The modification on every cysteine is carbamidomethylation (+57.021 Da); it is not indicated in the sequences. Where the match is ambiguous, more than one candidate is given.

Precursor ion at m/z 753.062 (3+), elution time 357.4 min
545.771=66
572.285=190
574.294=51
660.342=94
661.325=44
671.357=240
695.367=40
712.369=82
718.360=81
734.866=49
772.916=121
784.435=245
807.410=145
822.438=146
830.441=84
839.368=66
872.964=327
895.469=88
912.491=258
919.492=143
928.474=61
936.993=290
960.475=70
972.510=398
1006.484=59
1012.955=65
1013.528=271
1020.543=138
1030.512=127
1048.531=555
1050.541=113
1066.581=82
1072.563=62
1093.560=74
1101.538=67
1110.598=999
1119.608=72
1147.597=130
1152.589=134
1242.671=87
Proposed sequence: SISKPEGTPRGPQVYTM(ox)APPK (confidence 50%)
Fragment annotation: 574.294 (y10(2+)); 660.342 (y6); 1050.541 (y9); 1093.560 (b11-NH3); 1110.598 (b11); 1147.597 (y10)

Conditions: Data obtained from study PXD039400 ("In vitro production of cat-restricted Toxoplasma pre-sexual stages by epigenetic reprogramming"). Organisms in this study: Homo sapiens and Toxoplasma gondii RH. Sample conditions: strain: RH AP2XII-1 mAID / AP2XI-2 mAID; material: infected human foreskin fibroblast cells; genotype: AP2XII-1 and AP2XI-2 conditional double knockdown (auxin-inducible degron); treatment: indole-3-acetic acid (AP2 depletion); time: 48 h; medium: DMEM with 10% fetal bovine serum. Protein digestion was performed with trypsin. The instrument in this experiment was Q Exactive HF.